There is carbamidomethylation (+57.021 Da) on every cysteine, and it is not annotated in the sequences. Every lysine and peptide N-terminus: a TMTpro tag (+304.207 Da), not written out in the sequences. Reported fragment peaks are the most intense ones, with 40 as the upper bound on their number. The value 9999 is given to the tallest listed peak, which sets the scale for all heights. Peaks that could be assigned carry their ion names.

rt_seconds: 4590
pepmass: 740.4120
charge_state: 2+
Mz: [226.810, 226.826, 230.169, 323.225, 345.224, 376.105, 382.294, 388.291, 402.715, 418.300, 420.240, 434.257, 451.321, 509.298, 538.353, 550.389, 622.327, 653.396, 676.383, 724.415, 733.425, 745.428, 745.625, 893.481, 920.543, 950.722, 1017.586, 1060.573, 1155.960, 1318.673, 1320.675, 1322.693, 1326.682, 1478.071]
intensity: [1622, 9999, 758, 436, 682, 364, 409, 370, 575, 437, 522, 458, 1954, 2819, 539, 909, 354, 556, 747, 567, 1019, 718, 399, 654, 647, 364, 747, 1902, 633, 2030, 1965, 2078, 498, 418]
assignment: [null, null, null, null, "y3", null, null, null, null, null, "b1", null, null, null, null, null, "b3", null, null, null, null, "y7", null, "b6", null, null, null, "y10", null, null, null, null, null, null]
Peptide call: DMALSALEIGR, probability 0.90
Formula: C57[13C]7H111N15[15N]2O20S | Theoretical neutral mass: 1478.8088 Da | Precursor error: +0.5 ppm | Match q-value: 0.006 | Protein match: Flagellar basal-body rod protein FlgC (flgC, Q6MHX8) | Neutral mass: 1478.809 Da | Residues the ladder does not order: M2-A3, S5-A6, L7-E8, I9-R11

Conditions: The sample was prepared from Bdellovibrio bacteriovorus HD100. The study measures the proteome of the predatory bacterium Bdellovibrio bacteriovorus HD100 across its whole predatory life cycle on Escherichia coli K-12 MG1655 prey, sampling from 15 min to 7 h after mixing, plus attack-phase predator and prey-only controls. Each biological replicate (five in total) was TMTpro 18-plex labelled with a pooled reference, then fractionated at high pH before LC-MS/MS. Sample conditions: strain: HD100 and K-12 MG1655; material: cell pellet; genotype: wild type; medium: Ca/HEPES buffer. Cleavage enzyme: trypsin. Acquired on Orbitrap Fusion Lumos.